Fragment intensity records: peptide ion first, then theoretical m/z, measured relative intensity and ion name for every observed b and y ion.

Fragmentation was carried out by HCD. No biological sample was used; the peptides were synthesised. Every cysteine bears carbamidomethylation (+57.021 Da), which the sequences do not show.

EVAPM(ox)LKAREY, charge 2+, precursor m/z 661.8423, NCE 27
m/z 182.081 h 6.0 label y1, m/z 229.118 h 15.0 label b2, m/z 300.155 h 5.0 label b3, m/z 463.742 h 3.0 label y7 2+, m/z 467.225 h 3.0 label y3
m/z 506.784 h 3.0 label b9 2+, m/z 512.268 h 100.0 label y8 2+, m/z 538.262 h 11.0 label y4, m/z 547.787 h 40.0 label y9 2+, m/z 571.305 h 7.0 label b10 2+
m/z 597.321 h 5.0 label y10 2+, m/z 666.357 h 11.0 label y5, m/z 779.441 h 11.0 label y6, m/z 926.476 h 4.0 label y7, m/z 1023.529 h 29.0 label y8
m/z 1094.566 h 7.0 label y9

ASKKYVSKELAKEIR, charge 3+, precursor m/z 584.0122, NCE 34
m/z 159.076 h 9.0 label b2, m/z 175.119 h 45.0 label y1, m/z 273.174 h 3.0 label y4 2+, m/z 287.171 h 5.0 label b3, m/z 288.203 h 74.0 label y2
m/z 308.692 h 10.0 label y5 2+, m/z 365.235 h 17.0 label y6 2+, m/z 415.266 h 11.0 label b4, m/z 417.246 h 28.0 label y3, m/z 429.756 h 12.0 label y7 2+
m/z 446.766 h 12.0 label b8 2+, m/z 493.803 h 14.0 label y8 2+, m/z 511.287 h 20.0 label b9 2+, m/z 537.319 h 36.0 label y9 2+, m/z 545.341 h 51.0 label y4
m/z 567.830 h 8.0 label b10 2+, m/z 578.330 h 31.0 label b5, m/z 586.854 h 30.0 label y10 2+, m/z 603.348 h 4.0 label b11 2+, m/z 616.378 h 100.0 label y5
m/z 668.385 h 72.0 label y11 2+, m/z 677.398 h 12.0 label b6, m/z 729.462 h 72.0 label y6, m/z 731.917 h 6.0 label b13 2+, m/z 732.433 h 71.0 label y12 2+
m/z 764.430 h 5.0 label b7, m/z 796.480 h 11.0 label y13 2+, m/z 839.996 h 5.0 label y14 2+, m/z 858.504 h 60.0 label y7, m/z 892.525 h 3.0 label b8
m/z 986.599 h 14.0 label y8, m/z 1021.568 h 4.0 label b9, m/z 1073.631 h 37.0 label y9, m/z 1172.700 h 11.0 label y10, m/z 1335.763 h 7.0 label y11

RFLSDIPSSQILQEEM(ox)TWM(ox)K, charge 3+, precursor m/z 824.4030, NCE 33
m/z 147.113 h 14.0 label y1, m/z 294.148 h 12.0 label y2, m/z 415.232 h 3.0 label b7 2+, m/z 480.228 h 11.0 label y3, m/z 566.293 h 3.0 label b10 2+
m/z 581.275 h 8.0 label y4, m/z 619.320 h 64.0 label b5, m/z 622.835 h 4.0 label b11 2+, m/z 728.311 h 4.0 label y5, m/z 732.404 h 100.0 label b6
m/z 857.353 h 10.0 label y6, m/z 916.489 h 11.0 label b8, m/z 986.396 h 13.0 label y7, m/z 1003.521 h 12.0 label b9, m/z 1114.454 h 10.0 label y8
m/z 1131.579 h 50.0 label b10, m/z 1227.538 h 10.0 label y9, m/z 1244.663 h 19.0 label b11, m/z 1357.747 h 4.0 label b12

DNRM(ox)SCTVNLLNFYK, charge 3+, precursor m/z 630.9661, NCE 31
m/z 147.113 h 22.0 label y1, m/z 230.077 h 2.0 label b2, m/z 310.176 h 23.0 label y2, m/z 310.626 h 11.0 label b5 2+, m/z 386.178 h 3.0 label b3
m/z 390.642 h 2.0 label b6 2+, m/z 441.166 h 11.0 label b7 2+, m/z 457.245 h 21.0 label y3, m/z 490.700 h 5.0 label b8 2+, m/z 533.214 h 6.0 label b4
m/z 547.721 h 3.0 label b9 2+, m/z 571.287 h 43.0 label y4, m/z 604.263 h 10.0 label b10 2+, m/z 620.246 h 30.0 label b5, m/z 684.372 h 63.0 label y5
m/z 780.276 h 15.0 label b6, m/z 797.456 h 28.0 label y6, m/z 881.324 h 41.0 label b7, m/z 911.499 h 100.0 label y7, m/z 980.392 h 13.0 label b8
m/z 1010.567 h 15.0 label y8, m/z 1094.435 h 8.0 label b9, m/z 1111.615 h 6.0 label y9

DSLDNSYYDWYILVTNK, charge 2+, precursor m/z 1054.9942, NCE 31
m/z 147.113 h 11.0 label y1, m/z 203.066 h 16.0 label b2, m/z 261.156 h 23.0 label y2, m/z 316.150 h 12.0 label b3, m/z 362.203 h 100.0 label y3
m/z 431.177 h 16.0 label b4, m/z 461.272 h 57.0 label y4, m/z 545.220 h 8.0 label b5, m/z 574.356 h 72.0 label y5, m/z 632.252 h 16.0 label b6
m/z 687.440 h 30.0 label y6, m/z 795.316 h 6.0 label b7, m/z 850.503 h 26.0 label y7, m/z 958.379 h 3.0 label b8, m/z 1036.583 h 21.0 label y8
m/z 1073.406 h 1.0 label b9, m/z 1151.609 h 32.0 label y9, m/z 1259.485 h 3.0 label b10, m/z 1314.673 h 44.0 label y10, m/z 1422.548 h 3.0 label b11
m/z 1477.736 h 17.0 label y11, m/z 1564.768 h 10.0 label y12, m/z 1678.811 h 7.0 label y13, m/z 1793.838 h 5.0 label y14

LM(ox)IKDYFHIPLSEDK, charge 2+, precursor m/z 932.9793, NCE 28
m/z 261.127 h 22.0 label b2, m/z 262.140 h 6.0 label y2, m/z 374.211 h 11.0 label b3, m/z 478.214 h 10.0 label y4, m/z 589.307 h 6.0 label b9 2+
m/z 688.351 h 100.0 label y6, m/z 746.378 h 11.0 label y12 2+, m/z 780.396 h 6.0 label b6, m/z 801.435 h 10.0 label y7, m/z 802.920 h 21.0 label y13 2+
m/z 859.927 h 7.0 label b14 2+, m/z 876.437 h 10.0 label y14 2+, m/z 927.464 h 7.0 label b7, m/z 938.494 h 9.0 label y8, m/z 1064.523 h 6.0 label b8
m/z 1085.563 h 13.0 label y9, m/z 1177.607 h 46.0 label b9, m/z 1248.626 h 10.0 label y10, m/z 1363.653 h 17.0 label y11, m/z 1491.748 h 9.0 label y12

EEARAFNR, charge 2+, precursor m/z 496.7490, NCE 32
m/z 175.119 h 29.7 label y1, m/z 259.092 h 5.4 label b2, m/z 289.162 h 5.4 label y2, m/z 367.706 h 100.0 label y6 2+, m/z 432.228 h 21.6 label y7 2+
m/z 436.230 h 10.8 label y3, m/z 486.231 h 5.4 label b4, m/z 507.267 h 27.0 label y4, m/z 704.336 h 5.4 label b6, m/z 818.379 h 18.9 label b7

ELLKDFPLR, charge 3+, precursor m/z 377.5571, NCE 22
m/z 175.119 h 8.0 label y1, m/z 193.132 h 39.0 label y3 2+, m/z 243.134 h 1.0 label b2, m/z 266.666 h 2.0 label y4 2+, m/z 288.203 h 24.0 label y2
m/z 385.256 h 100.0 label y3, m/z 388.227 h 21.0 label y6 2+, m/z 444.769 h 18.0 label y7 2+, m/z 501.311 h 2.0 label y8 2+, m/z 532.324 h 3.0 label y4
m/z 647.351 h 7.0 label y5

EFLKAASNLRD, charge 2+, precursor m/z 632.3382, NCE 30
m/z 134.045 h 3.0 label y1, m/z 277.118 h 42.0 label b2, m/z 290.146 h 2.0 label y2, m/z 390.202 h 9.0 label b3, m/z 403.230 h 2.0 label y3
m/z 437.741 h 35.0 label y8 2+, m/z 494.283 h 29.0 label y9 2+, m/z 517.273 h 4.0 label y4, m/z 518.297 h 3.0 label b4, m/z 565.819 h 10.0 label b10 2+
m/z 567.817 h 13.0 label y10 2+, m/z 589.334 h 9.0 label b5, m/z 604.305 h 22.0 label y5, m/z 660.372 h 3.0 label b6, m/z 675.342 h 46.0 label y6
m/z 746.379 h 100.0 label y7, m/z 874.474 h 39.0 label y8, m/z 987.558 h 12.0 label y9

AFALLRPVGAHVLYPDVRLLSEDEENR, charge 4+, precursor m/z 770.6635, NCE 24
m/z 219.113 h 4.0 label b2, m/z 289.162 h 5.0 label y2, m/z 290.150 h 4.0 label b3, m/z 403.234 h 1.0 label b4, m/z 547.247 h 4.0 label y4
m/z 567.333 h 33.0 label b11 2+, m/z 616.867 h 27.0 label b12 2+, m/z 673.409 h 22.0 label b13 2+, m/z 680.347 h 100.0 label y11 2+, m/z 695.352 h 4.0 label y17 3+
m/z 754.940 h 17.0 label b14 2+, m/z 786.387 h 18.0 label y13 2+, m/z 803.412 h 1.0 label y21 3+, m/z 845.136 h 2.0 label b23 3+, m/z 855.445 h 1.0 label y22 3+
m/z 860.980 h 33.0 label b16 2+, m/z 867.918 h 13.0 label y14 2+, m/z 893.140 h 2.0 label y23 3+, m/z 924.460 h 25.0 label y15 2+, m/z 930.835 h 3.0 label y24 3+
m/z 931.164 h 5.0 label b25 3+, m/z 954.514 h 7.0 label y25 3+, m/z 973.995 h 9.0 label y16 2+, m/z 996.599 h 7.0 label b10, m/z 1133.658 h 1.0 label b11